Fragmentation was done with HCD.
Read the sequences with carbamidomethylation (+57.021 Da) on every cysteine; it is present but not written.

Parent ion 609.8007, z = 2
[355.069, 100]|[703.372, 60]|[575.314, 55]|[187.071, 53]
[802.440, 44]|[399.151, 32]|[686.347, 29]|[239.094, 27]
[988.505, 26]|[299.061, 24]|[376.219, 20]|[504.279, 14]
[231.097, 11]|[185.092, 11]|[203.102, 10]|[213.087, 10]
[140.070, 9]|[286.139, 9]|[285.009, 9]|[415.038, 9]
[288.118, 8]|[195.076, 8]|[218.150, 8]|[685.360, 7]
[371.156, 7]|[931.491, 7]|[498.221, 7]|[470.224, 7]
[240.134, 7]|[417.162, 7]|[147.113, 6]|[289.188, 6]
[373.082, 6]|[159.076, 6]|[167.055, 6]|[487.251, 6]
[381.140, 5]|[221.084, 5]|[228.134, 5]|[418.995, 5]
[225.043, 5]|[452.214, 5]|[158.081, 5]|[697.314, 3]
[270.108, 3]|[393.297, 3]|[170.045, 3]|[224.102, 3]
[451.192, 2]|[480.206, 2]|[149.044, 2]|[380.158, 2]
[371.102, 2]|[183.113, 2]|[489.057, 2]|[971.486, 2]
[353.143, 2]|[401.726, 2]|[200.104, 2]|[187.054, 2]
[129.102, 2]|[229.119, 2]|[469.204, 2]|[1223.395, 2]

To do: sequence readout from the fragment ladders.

The 2+ precursor at m/z 609.8007 corresponds to a neutral mass of 1217.587 Da.

Take water plus a proton (19.018) as the start and read the y series from the C-terminus:
y1 147.113: +128.095 = K
y2 218.150: +71.037 = A
y3 289.188: +71.038 = A
y4 376.219: +87.031 = S
y5 504.279: +128.060 = Q
y6 575.314: +71.035 = A
y7 703.372: +128.058 = Q
y8 802.440: +99.068 = V
y9 931.491: +129.051 = E
y10 988.505: +57.014 = G
Taking the last y ion from MH+ leaves 230.09 = a gap that fits E + T, or M + V (order open)

b series | from N-terminus | start H+ (1.007):
b2 231.097: +230.090 = a gap that fits E + T, or M + V (order open)
b3 288.118: +57.021 = G
b4 417.162: +129.044 = E

Together the steps give <gap 230.090>GEVQAQSAAK, with each open stretch written as its mass.

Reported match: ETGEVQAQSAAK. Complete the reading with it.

Gap 230.090 -> ET (230.090)
The peptide's calculated mass is 1217.589 Da.

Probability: 99%
What each peak is:
* 703.372 = y7
* 575.314 = y6
* 187.071 = internal GE
* 802.440 = y8
* 399.151 = b4-H2O
* 686.347 = y7-NH3
* 988.505 = y10
* 376.219 = y4
* 504.279 = y5
* 231.097 = b2
* 203.102 = a2
* 213.087 = b2-H2O
* 286.139 = internal GEV
* 288.118 = b3
* 218.150 = y2
* 685.360 = y7-H2O
* 931.491 = y9
* 498.221 = b5-H2O
* 417.162 = b4
* 147.113 = y1
* 289.188 = y3
* 159.076 = internal TG
* 487.251 = y5-NH3
* 228.134 = internal VQ
* 697.314 = b7-H2O
* 270.108 = b3-H2O
* 971.486 = y10-NH3
* 401.726 = y8^2+
* 200.104 = internal QA
* 129.102 = y1-H2O
* 229.119 = internal EV